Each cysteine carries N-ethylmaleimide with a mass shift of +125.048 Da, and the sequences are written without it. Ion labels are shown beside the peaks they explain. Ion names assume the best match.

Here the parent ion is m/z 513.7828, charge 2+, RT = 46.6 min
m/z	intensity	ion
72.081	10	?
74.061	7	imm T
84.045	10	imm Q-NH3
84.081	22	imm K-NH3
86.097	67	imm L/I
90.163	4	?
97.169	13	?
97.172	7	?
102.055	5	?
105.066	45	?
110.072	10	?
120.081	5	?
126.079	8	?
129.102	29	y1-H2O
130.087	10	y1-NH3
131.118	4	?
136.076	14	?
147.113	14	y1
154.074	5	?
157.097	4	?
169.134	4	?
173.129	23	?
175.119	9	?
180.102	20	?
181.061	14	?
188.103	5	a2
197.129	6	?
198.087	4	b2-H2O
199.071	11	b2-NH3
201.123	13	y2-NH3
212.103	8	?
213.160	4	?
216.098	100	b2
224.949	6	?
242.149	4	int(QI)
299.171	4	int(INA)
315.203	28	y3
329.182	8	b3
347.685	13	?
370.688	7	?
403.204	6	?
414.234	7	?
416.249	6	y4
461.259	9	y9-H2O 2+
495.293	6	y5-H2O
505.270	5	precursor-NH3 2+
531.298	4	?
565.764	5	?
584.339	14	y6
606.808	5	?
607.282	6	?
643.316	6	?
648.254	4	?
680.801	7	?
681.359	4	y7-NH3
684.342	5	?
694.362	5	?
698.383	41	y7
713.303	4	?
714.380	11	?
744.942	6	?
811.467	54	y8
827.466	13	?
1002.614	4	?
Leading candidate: SQINAPTPAK 99%
Mods: none | Molecular formula: C44H75N13O15 | Calculated mass: 1025.5506 Da | Precursor error: +0.5 ppm | Share of listed intensity explained: 58% | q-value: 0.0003 | Measured neutral mass: 1025.551 Da

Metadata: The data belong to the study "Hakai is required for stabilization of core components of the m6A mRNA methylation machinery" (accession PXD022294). Organism of origin: Drosophila melanogaster. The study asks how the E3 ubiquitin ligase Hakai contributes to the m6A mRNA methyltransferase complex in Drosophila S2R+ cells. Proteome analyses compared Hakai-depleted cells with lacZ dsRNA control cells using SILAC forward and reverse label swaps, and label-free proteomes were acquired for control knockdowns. Experimental condition: strain: S2R+; material: cells; genotype: control knockdown (lacZ dsRNA). The proteins had been digested by trypsin. Instrument and fragmentation method: Q Exactive Plus, HCD.